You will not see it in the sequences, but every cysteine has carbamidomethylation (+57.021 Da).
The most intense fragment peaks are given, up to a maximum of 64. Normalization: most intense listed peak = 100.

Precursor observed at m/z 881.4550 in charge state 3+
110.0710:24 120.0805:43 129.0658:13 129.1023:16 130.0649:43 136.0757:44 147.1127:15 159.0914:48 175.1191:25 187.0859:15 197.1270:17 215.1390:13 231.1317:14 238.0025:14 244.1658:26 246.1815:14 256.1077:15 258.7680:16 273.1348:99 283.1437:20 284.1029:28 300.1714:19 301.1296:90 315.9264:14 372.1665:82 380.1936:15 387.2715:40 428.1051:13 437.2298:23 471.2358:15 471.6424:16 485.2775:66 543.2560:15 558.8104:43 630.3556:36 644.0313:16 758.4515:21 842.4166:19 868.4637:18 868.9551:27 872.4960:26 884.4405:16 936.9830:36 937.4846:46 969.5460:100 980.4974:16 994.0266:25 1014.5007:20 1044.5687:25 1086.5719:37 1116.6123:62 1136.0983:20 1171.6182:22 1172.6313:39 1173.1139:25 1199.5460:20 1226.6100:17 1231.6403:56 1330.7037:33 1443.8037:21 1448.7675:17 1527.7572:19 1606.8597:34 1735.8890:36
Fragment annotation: 175.1191 y1 +R; 387.2715 y3 +VL; 630.3556 y5 +QD; 758.4515 y6 +K; 872.4960 y7 +N; 969.5460 y8 +P; 485.2775 y8 2+; 1116.6123 y9 +F; 558.8104 y9 2+; 1231.6403 y10 +D; 1330.7037 y11 +V; 1443.8037 y12 +L; 1606.8597 y13 +Y; 1735.8890 y14 +E; 868.4637 y14 2+; 936.9830 y15 2+ +H; 1086.5719 y17 2+ +WL; 1136.0983 y18 2+ +V; 1171.6182 y19 2+ +A; 301.1296 b2 +NW; 372.1665 b3 +A; 471.2358 b4 +V; 284.1029 b2-NH3; 273.1348 a2; 300.1714 int(WL); 380.1936 int(LHE); 437.2298 int(WLH); 543.2560 int(LHEY); 110.0710 imm H; 120.0805 imm F; 136.0757 imm Y; 159.0914 imm W; 937.4846 y15 2+ isotope
Top candidate: NWAVWLHEYLVDFPNKQDVLR (prob. 99%)
Molecular formula: C125H180N32O32
Theoretical neutral mass: 2641.3441 Da
Precursor mass error: -0.4 ppm
Share of listed intensity explained: 69%
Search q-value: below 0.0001
Source protein: Methionine--tRNA ligase (metG, A0A2M8TIC0)
Neutral mass: 2641.343 Da

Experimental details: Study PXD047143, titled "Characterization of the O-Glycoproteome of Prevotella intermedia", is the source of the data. Sample: Prevotella intermedia ATCC 25611 = DSM 20706. The sample: strain: ATCC 25611. Protease used: trypsin. Which instrument? Orbitrap Fusion Lumos.